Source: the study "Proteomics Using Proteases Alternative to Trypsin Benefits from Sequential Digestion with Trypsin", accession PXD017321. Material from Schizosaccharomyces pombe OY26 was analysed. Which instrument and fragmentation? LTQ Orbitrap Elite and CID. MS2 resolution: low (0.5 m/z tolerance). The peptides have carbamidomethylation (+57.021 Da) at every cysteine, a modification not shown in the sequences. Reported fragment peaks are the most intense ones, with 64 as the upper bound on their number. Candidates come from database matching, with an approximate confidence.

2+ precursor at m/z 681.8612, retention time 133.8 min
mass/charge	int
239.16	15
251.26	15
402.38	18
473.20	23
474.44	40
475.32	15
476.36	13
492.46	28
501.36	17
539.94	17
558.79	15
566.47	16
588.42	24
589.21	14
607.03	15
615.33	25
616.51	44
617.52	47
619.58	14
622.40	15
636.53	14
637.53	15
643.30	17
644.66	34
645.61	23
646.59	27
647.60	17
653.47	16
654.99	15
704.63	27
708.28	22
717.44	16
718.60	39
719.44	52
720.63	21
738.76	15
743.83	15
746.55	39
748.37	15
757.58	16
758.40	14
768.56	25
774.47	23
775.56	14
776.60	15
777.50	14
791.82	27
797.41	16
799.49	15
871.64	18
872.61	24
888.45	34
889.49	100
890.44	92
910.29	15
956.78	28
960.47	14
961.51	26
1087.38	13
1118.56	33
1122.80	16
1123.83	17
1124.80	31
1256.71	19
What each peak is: y7 (746.55), y9 (956.78), b5 (617.52), b6 (704.63), b10 (1118.56), a2 (251.26)
Best hit: DYQPISTALELL (45%) or KSMLKGEADRLD (10%)